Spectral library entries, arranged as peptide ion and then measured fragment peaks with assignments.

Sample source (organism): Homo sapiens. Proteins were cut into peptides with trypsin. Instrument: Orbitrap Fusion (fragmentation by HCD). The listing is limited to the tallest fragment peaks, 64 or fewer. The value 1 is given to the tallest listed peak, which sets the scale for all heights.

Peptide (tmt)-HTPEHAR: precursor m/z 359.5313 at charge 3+
110.071[0.735] "imm. H"
112.087[0.104] "imm. R-NH3"
113.107[0.390]
115.086[0.077]
116.070[0.072]
158.092[0.143] "y1-NH3"
170.121[0.750]
173.150[0.105]
173.457[0.203]
175.119[0.728] "y1"
175.156[0.061]
176.160[0.065]
181.108[0.056] "internal-HA-CO"
184.118[0.329] "b1^2"
188.160[0.045]
192.111[0.194] "y3^2"
199.108[0.171] "internal-TP"
201.098[0.073]
209.103[0.157] "internal-HA"
211.639[0.208]
220.645[0.173]
221.103[0.062]
225.637[0.054] "b2-H2O^2"
227.103[0.068] "internal-PE"
229.130[0.070] "y2-NH3"
230.170[1.000] "cleaved tag"
234.642[0.084] "b2^2"
246.156[0.412] "y2"
247.197[0.152]
248.180[0.069]
249.098[0.157] "internal-EH-H2O"
260.166[0.352]
267.108[0.099] "internal-EH"
271.263[0.068]
287.148[0.049]
305.158[0.165] "y5^2"
320.135[0.054]
339.234[0.335] "a1"
348.178[0.056]
353.528[0.057] "p-H2O^3"
364.161[0.072] "internal-PEH"
366.141[0.064]
366.188[0.169] "y3-NH3"
367.229[0.863] "b1"
373.120[0.048]
383.215[0.749] "y3"
422.270[0.044]
424.251[0.264]
424.287[0.065]
429.266[0.061]
440.283[0.069] "a2"
450.266[0.105] "b2-H2O"
468.276[0.256] "b2"
477.221[0.048]
494.247[0.199] "y4-H2O"
512.257[0.557] "y4"
543.311[0.046]
559.294[0.099]
560.294[0.146]
563.303[0.098]
592.285[0.056] "y5-NH3"
609.310[0.452] "y5"
666.332[0.047]
694.372[0.063] "b4"
Est. probability: 0.99

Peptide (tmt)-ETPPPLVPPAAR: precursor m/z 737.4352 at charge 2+
173.461[0.079]
175.119[0.167] "y1"
176.160[0.031]
230.170[0.353] "cleaved tag"
248.181[0.087]
327.686[0.042]
331.218[0.155] "a1"
337.187[0.039] "internal-PPAA"
354.214[0.038]
359.213[0.494] "b1"
376.214[0.029]
376.275[0.085]
393.234[0.028]
405.249[0.043] "internal-PPPL"
407.265[0.030] "internal-PPLV"
414.247[0.028] "y4"
416.235[0.131]
432.265[0.200] "a2"
442.250[0.041] "b2-H2O"
451.266[0.106]
459.284[0.141] "y9^2"
460.260[0.745] "b2"
463.307[0.050]
476.323[0.039]
494.272[0.269] "y5-NH3"
495.314[0.033]
504.319[0.119] "internal-PPPLV"
507.808[0.124] "y10^2"
511.299[0.411] "y5"
513.287[0.096]
515.303[0.050]
529.320[0.029] "a3"
539.303[0.036] "b3-H2O"
546.381[0.028]
557.313[0.044] "b3"
610.368[0.046] "y6"
631.400[0.054]
644.345[0.027]
658.361[0.052]
715.423[0.224]
715.924[0.277]
727.919[0.039]
728.434[0.149] "p-H2O^2"
729.411[0.038]
820.505[0.179] "y8"
836.509[0.043] "a6"
842.423[0.038]
864.504[0.175] "b6"
917.558[0.309] "y9"
919.549[0.029]
935.580[0.055] "a7"
958.542[0.027]
963.573[0.323] "b7"
997.583[0.027] "y10-NH3"
1014.610[1.000] "y10"
1071.631[0.052]
1115.658[0.301] "y11"
1244.698[0.106]
1273.710[0.030]
1299.724[0.040]
1314.713[0.083]
1315.726[0.255]
1316.733[0.347]
1319.744[0.257]
Est. probability: 0.99